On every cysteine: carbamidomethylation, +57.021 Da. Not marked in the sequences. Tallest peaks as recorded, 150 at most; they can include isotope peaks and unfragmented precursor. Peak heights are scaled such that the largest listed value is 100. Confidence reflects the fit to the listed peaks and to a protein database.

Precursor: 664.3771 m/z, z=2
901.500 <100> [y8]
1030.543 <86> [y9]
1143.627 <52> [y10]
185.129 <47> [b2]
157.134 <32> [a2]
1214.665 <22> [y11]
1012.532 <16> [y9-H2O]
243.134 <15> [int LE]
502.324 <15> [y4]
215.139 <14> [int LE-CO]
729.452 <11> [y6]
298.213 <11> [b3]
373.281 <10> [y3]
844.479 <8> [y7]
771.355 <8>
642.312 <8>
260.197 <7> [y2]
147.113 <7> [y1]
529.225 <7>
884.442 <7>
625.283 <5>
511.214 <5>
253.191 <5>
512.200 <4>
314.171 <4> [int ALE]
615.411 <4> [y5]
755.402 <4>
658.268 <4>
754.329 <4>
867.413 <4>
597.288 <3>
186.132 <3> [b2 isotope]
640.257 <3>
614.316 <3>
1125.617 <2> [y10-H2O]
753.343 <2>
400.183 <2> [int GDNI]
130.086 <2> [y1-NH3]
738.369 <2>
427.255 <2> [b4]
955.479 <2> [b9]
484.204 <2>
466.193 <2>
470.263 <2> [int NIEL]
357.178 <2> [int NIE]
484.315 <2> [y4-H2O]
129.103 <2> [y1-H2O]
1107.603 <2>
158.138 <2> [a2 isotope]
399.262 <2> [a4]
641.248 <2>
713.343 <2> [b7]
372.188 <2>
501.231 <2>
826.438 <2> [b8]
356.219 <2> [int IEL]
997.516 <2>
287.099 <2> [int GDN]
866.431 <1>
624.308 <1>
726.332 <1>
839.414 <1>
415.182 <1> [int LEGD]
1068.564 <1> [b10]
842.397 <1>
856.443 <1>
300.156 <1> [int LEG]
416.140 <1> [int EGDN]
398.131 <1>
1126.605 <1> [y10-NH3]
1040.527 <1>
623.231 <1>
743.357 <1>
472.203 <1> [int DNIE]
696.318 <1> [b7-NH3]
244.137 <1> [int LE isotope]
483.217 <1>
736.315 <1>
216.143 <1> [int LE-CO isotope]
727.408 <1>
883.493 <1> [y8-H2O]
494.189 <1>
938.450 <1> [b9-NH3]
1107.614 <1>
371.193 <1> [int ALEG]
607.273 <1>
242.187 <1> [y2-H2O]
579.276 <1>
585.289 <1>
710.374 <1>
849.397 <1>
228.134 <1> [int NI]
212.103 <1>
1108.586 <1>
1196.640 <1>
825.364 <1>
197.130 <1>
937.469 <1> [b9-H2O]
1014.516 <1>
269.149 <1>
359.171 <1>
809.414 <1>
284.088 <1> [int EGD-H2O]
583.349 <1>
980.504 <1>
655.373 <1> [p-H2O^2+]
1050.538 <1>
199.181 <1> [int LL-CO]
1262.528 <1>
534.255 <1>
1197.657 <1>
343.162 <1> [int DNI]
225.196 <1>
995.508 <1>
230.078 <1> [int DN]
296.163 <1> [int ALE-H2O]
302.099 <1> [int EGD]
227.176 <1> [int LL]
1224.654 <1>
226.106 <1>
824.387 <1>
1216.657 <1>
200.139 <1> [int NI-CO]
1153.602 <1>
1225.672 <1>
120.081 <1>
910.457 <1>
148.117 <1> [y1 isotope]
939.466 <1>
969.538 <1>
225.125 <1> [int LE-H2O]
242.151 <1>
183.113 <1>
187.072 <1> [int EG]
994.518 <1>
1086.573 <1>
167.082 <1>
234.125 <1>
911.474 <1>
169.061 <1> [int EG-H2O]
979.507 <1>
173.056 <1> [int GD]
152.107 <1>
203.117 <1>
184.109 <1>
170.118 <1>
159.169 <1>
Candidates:
  LALEGDNIELLK, probability 0.99
Molecular formula: C59H102N14O20
Calculated mass: 1326.7395 Da
Intensity explained: 80%
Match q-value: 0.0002
Protein match: Acyl-coenzyme A oxidase (LOC113508797, A0A7E5X5H0)
Position in protein: 31-42
Order not fixed by the main ion series: none

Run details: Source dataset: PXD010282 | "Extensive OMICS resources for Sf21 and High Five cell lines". The study's record names Spodoptera frugiperda and Trichoplusia ni. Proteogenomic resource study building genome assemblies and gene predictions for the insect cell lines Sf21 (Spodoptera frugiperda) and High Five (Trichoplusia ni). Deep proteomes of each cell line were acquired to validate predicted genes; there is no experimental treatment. The sample: strain: High Five; material: cells; extract: tryptic peptides, high pH reversed-phase prefractionated; method: MaxQuant Andromeda peak list, HCD FTMS. Proteolytic enzyme: trypsin. The software merged each recognised isotope cluster into one peak at charge 1.